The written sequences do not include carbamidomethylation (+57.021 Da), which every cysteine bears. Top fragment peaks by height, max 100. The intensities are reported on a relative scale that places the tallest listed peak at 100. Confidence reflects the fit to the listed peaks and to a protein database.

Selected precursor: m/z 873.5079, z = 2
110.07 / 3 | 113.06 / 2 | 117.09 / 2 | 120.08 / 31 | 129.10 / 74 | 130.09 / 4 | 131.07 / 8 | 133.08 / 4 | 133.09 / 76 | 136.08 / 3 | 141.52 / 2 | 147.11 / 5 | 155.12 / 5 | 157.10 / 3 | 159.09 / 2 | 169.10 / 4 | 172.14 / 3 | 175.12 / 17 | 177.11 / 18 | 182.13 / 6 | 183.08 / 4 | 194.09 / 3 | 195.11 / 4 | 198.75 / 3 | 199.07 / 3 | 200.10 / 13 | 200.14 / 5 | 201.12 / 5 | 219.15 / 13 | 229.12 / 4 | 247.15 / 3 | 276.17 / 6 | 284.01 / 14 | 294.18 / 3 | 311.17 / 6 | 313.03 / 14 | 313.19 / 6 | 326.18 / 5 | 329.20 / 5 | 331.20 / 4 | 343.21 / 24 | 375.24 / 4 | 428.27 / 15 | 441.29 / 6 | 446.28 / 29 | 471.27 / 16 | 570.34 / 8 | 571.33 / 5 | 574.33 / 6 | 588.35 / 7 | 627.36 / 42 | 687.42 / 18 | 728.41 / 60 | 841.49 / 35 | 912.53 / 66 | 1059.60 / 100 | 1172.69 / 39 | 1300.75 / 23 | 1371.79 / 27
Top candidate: VFKAQLFALTGVQPAR (prob. 99%)
Molecular formula: C82H132N22O20
Calculated monoisotopic mass: 1744.9988 Da
Bonds covered: 13 of 15
Source protein: Ubiquitin carboxyl-terminal hydrolase 14 (USP14, P54578)
Location: 28-43
Stretches of unproven order: V1-F2, P14-A15
Fragment annotation: {"175.12": "y1", "343.21": "y3", "471.27": "y4", "570.34": "y5", "627.36": "y6", "728.41": "y7", "841.49": "y8", "912.53": "y9", "1059.60": "y10", "1172.69": "y11", "1300.75": "y12", "1371.79": "y13", "247.15": "b2", "375.24": "b3", "446.28": "b4", "574.33": "b5", "687.42": "b6", "326.18": "y3-NH3", "428.27": "b4-H2O", "219.15": "a2", "129.10": "GV-CO internal", "157.10": "GV internal", "169.10": "PA internal", "172.14": "KA-CO internal", "200.10": "AQ internal", "200.14": "KA internal", "276.17": "FK internal", "313.19": "AQL internal", "120.08": "F immonium"}

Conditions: The sample originates from Homo sapiens. Ions fragmented via HCD.